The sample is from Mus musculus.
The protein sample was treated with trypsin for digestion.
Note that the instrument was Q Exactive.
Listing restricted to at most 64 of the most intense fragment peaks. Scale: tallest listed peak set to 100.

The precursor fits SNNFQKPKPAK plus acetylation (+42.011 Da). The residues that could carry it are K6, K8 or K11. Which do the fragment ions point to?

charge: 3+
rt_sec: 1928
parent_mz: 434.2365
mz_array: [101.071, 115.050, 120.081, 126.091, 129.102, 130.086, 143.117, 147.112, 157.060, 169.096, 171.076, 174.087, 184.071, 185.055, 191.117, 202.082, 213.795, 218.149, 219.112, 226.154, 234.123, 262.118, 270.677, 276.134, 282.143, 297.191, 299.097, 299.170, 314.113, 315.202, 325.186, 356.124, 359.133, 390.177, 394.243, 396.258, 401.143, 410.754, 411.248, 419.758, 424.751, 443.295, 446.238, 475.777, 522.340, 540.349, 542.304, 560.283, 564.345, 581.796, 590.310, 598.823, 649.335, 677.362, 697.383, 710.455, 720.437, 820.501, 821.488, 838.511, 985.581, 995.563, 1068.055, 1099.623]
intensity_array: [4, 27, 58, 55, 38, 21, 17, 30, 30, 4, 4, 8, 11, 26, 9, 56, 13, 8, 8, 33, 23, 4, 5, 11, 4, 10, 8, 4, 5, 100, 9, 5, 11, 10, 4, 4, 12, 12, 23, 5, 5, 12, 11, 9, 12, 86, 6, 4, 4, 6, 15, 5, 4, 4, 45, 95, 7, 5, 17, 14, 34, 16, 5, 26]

Site = K6; peptide = SNNFQK(+42.01)PKPAK. Putting the modification on K6 matches y5²⁺ at 270.677, y4 at 443.295 and y5 at 540.349; putting it on K8 does not. A fit to y1 at 147.112, y3 at 315.202 and y5 at 540.349 is obtained with K6 and not with K11.

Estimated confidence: very high
Peaks accounted for: {"315.202": "y3", "710.455": "y6", "540.349": "y5", "120.081": "immonium F", "202.082": "b2", "126.091": "immonium K(ac)-NH3", "129.102": "y1-H2O", "985.581": "y8", "226.154": "internal PK", "147.112": "y1", "185.055": "b2-NH3", "1099.623": "y9", "411.248": "y7-NH3²⁺", "234.123": "internal NF-CO", "130.086": "y1-NH3", "821.488": "y7-NH3", "143.117": "immonium K(ac)", "838.511": "y7", "443.295": "y4", "184.071": "b2-H2O", "446.238": "internal FQK(+42.01)", "276.134": "internal FQ", "390.177": "internal NFQ", "297.191": "y3-H2O", "299.097": "b3-NH3", "218.149": "y2", "174.087": "a2", "598.823": "y10-NH3²⁺", "419.758": "y7²⁺", "270.677": "y5²⁺", "299.170": "internal QK(+42.01)", "262.118": "internal NF", "560.283": "internal NFQK(+42.01)", "396.258": "internal K(+42.01)PK", "101.071": "immonium Q", "169.096": "internal PA", "394.243": "internal PKPA"}